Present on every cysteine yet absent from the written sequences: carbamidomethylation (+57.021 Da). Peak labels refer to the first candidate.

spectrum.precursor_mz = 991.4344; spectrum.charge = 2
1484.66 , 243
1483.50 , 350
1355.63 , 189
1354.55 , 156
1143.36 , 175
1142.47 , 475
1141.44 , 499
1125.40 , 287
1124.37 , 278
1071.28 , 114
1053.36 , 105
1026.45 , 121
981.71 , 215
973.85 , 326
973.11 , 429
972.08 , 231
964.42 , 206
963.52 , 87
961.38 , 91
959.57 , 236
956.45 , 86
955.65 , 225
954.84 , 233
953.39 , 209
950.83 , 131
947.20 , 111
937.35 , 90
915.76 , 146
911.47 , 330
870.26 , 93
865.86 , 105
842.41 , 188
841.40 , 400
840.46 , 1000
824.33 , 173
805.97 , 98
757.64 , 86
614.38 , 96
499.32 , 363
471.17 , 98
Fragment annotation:
* 499.32 = y4
* 614.38 = y5
* 840.46 = y7
* 911.47 = y8
* 1026.45 = y9
* 1141.44 = y10
* 1354.55 = y12
* 1071.28 = b9
* 824.33 = b7-NH3
* 1053.36 = b9-H2O
* 1125.40 = b10-NH3
* 471.17 = a4
* 1124.37 = b10-H2O or y10-NH3
* 1483.50 = y13 or b13
Best hit: FMGYENVDDAPEDPVQR (confidence 0.99)
Modifications: none
Theoretical neutral mass: 1980.8524 Da
Share of listed intensity explained: 44%
Bonds covered: 7 of 16
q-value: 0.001
Protein match: Lactoylglutathione lyase (KP509_01G022700, A0A8T2VIW8)
Residues: 122-138
Observed mass: 1980.854 Da
Cleavage: one end was not made by the enzyme

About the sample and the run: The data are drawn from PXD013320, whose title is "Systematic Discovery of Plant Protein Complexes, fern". Taxonomy: Ceratopteris richardii. Frozen fronds powdered, extracted in Tris/NaCl/NP40 buffer, fractionated by SEC (BioSep SEC-s4000), SP3 bead digestion with trypsin, C18 desalting, Orbitrap Fusion data-dependent CID, 75 min gradient. Experimental condition: run type: fraction series; material: frond extract; extract: native extract, size exclusion chromatography. enzyme=trypsin. Data were collected on Orbitrap Fusion. The fragment scans are low resolution (about ±0.5 m/z).